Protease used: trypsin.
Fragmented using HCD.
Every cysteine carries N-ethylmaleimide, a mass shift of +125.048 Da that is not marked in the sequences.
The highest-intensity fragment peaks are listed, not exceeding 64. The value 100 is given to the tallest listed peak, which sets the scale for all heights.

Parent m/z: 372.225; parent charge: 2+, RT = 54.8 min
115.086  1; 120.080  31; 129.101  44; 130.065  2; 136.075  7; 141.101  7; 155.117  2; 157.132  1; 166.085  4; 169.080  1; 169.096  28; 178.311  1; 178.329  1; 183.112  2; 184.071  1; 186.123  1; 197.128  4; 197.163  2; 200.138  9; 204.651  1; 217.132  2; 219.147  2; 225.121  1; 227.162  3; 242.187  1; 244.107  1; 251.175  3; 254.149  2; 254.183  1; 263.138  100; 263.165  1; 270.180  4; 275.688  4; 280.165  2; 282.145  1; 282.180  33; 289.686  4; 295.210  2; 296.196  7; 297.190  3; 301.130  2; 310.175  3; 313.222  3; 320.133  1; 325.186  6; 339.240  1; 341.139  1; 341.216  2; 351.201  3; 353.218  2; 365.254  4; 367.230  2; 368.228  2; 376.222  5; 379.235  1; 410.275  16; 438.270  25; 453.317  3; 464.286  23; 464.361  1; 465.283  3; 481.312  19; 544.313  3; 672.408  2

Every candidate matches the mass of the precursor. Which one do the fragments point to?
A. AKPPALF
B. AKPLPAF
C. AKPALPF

Choice C, AKPALPF.

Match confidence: firm
Explained peaks: 120.080 [immonium F], 141.101 [int(PA-CO)], 166.085 [y1+], 169.096 [int(PA)], 183.112 [b2-NH3+], 200.138 [b2+], 263.138 [y2+], 280.165 [b3-NH3+], 282.180 [int(PAL)], 289.686 [b6++], 297.190 [b3+], 351.201 [b4-NH3+], 368.228 [b4+], 376.222 [y3+], 379.235 [int(PALP)], 410.275 [int(KPAL)], 453.317 [a5+], 464.286 [b5-NH3+], 481.312 [b5+], 544.313 [y5+], 672.408 [y6+]